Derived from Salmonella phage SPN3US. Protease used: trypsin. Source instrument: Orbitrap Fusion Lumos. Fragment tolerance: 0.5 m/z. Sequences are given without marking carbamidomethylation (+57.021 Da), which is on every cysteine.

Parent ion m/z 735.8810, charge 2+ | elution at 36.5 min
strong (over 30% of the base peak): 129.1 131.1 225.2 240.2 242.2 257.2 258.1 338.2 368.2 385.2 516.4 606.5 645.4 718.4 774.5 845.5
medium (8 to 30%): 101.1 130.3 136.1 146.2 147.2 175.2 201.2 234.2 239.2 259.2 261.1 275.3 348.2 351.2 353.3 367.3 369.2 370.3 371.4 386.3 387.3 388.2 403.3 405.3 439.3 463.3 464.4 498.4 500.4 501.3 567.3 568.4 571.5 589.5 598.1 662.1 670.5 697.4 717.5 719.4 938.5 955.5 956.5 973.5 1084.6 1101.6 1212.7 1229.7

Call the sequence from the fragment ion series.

The neutral mass of the precursor (m/z 735.8810, 2+) is 1469.747 Da.

Reading from the C-terminal end, the y series starts at water plus a proton (19.018):
y1 147.2: +128.2 = K/Q
y2 275.3: +128.1 = K/Q
y3 403.3: +128.0 = K/Q
y4 516.4: +113.1 = L/I
y5 645.4: +129.0 = E
y6 774.5: +129.1 = E
y7 845.5: +71.0 = A
y8 973.5: +128.0 = K/Q
y9 1101.6: +128.1 = K/Q
y10 1229.7: +128.1 = K/Q
Delta mass, final y ion to intact peptide (MH+): 241.1 = maybe K/Q + L/I; order not shown

b ladder as read from the N-terminus, with a proton (1.007) as the base:
b2 242.2: +241.2 = maybe K/Q + L/I; order not shown
b3 370.3: +128.1 = K/Q
b? 697.4: +327.1 = a gap, not read here
b? 955.5: +258.1 = maybe E + E

Combined: <241.2>(K/Q)(K/Q)(K/Q)AEEL(K/Q)(K/Q)(K/Q). These steps give only the mass of each gap. I and L are not distinguished.

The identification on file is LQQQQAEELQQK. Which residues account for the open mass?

The gap of 241.2 is LQ, calculated 241.143.
Whole peptide: calculated 1469.747 Da, measured 1469.747.

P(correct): 99%
Ion assignments:
y(1) +K: 147.2
y(2) +Q: 275.3
y(3) +Q: 403.3
y(4) +L: 516.4
y(5) +E: 645.4
y(6) +E: 774.5
y(7) +A: 845.5
y(8) +Q: 973.5
y(9) +Q: 1101.6
y(10) +Q: 1229.7
b(2) +LQ: 242.2
b(3) +Q: 370.3
b(6) +QQA: 697.4
b(8) +EE: 955.5
y(1)-H2O: 129.1
y(2)-H2O: 257.2
y(3)-H2O: 385.2
y(8)-NH3: 956.5
y(9)-NH3: 1084.6
y(10)-NH3: 1212.7
b(2)-NH3: 225.2
b(3)-NH3: 353.3
b(8)-NH3: 938.5
b(4) or y(4)-H2O: 498.4